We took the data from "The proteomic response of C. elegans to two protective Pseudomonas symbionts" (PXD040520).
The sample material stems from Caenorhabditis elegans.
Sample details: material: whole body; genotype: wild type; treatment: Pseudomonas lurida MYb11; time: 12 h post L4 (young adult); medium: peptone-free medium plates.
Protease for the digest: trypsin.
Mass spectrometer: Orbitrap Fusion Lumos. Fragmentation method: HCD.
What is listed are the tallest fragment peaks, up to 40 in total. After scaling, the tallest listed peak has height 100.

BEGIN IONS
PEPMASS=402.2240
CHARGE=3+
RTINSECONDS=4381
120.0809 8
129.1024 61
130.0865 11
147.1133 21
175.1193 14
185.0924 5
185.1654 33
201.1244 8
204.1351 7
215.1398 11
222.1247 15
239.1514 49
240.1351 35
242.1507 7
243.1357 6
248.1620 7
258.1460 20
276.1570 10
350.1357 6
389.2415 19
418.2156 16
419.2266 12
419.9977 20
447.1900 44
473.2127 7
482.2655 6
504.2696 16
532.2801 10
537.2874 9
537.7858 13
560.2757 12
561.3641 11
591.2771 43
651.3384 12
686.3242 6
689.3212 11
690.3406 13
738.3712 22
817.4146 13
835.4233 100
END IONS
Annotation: 147.1133 is y1 +K, 276.1570 is y2 +E, 389.2415 is y3 +I, 504.2696 is y4 +D, 651.3384 is y5 +F, 738.3712 is y6 +S, 835.4233 is y7 +P, 418.2156 is y7^2, 482.2655 is y8^2 +K, 242.1507 is b2 +IQ, 129.1024 is y1-H2O, 130.0865 is y1-NH3, 258.1460 is y2-H2O, 817.4146 is y7-H2O, 537.2874 is y9-H2O^2, 185.0924 is int. PS, 215.1398 is int. IE-CO, 243.1357 is int. IE, 350.1357 is int. SFD, 447.1900 is int. PSFD, 560.2757 is int. PSFDI, 689.3212 is int. PSFDIE, 120.0809 is imm(F)
Call: IQKPSFDIEK, probability 99%
Elemental formula: C55H89N13O17
Calculated mass: 1203.6499 Da
Error: +0.2 ppm
Intensity explained: 60%
Cleavages seen: 8 of 9
Source protein: tRNA (guanine-N(7)-)-methyltransferase non-catalytic subunit (wdr-4, Q23232)
Organism: Caenorhabditis elegans